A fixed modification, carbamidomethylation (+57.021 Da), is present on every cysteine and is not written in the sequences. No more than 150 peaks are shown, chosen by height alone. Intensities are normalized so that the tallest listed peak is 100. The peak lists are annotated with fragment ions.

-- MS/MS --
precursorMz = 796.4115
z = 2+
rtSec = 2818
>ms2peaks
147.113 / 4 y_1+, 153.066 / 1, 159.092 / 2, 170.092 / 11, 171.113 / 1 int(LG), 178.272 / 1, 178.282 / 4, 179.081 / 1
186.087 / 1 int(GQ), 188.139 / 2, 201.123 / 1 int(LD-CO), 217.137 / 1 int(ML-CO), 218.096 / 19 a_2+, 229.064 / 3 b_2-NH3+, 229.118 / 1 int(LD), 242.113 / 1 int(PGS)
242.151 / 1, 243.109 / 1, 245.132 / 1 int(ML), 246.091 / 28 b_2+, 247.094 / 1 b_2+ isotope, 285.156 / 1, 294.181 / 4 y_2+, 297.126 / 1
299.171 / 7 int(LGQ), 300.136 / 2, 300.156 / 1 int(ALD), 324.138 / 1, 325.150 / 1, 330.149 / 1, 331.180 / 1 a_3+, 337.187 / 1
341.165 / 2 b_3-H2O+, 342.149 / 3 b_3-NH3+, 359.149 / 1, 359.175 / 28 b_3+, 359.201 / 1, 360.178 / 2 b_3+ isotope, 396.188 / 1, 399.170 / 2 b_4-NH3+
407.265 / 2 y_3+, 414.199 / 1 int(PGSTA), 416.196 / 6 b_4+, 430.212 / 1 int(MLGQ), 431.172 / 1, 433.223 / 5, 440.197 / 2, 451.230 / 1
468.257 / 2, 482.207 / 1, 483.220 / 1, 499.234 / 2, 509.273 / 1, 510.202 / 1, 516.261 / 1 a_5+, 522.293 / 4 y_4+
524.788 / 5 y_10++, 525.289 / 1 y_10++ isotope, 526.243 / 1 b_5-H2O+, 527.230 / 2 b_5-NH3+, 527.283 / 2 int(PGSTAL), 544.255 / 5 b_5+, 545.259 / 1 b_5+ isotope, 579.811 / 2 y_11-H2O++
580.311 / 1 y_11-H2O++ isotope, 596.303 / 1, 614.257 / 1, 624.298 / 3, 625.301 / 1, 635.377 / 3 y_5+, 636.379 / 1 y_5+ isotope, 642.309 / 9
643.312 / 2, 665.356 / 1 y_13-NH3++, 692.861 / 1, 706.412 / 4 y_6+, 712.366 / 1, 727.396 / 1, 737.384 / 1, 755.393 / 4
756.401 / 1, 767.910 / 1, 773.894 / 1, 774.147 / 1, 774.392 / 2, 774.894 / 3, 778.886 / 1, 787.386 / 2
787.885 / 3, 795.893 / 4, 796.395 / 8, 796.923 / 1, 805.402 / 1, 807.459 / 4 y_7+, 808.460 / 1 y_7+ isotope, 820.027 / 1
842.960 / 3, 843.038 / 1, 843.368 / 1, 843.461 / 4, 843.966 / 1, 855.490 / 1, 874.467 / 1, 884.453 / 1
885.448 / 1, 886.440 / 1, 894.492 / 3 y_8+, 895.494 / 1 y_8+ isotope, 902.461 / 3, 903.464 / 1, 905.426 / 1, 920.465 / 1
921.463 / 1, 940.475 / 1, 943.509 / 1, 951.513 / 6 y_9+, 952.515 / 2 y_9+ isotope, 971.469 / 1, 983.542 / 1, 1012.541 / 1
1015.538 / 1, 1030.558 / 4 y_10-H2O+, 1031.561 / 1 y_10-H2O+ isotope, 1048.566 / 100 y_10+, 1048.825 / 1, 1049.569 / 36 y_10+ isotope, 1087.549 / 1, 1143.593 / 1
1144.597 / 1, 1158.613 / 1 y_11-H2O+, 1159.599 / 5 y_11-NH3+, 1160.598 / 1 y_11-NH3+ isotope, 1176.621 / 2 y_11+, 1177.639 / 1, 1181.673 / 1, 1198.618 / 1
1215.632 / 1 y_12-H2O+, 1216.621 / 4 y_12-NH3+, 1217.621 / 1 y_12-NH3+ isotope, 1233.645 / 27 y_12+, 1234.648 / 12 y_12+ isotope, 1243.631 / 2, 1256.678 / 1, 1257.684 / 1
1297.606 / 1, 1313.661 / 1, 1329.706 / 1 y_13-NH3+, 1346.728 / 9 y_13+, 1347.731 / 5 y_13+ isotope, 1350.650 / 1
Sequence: NMLGQPGSTALDLFK (confidence 99%)
Intensity explained: 73%; Stretches of unproven order: N1-M2

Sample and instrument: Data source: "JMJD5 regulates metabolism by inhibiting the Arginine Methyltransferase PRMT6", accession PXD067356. Species listed for the study: Homo sapiens and Mus musculus. PAC digest on HILIC beads (KingFisher) with trypsin; nanoLC on 25 cm Aurora C18 column, 70 min gradient; Orbitrap Fusion Lumos, DIA mode (45 windows). The sample: genotype: JMJD5 wild type. Digestion was done with trypsin. Measured on Orbitrap Fusion Lumos (HCD).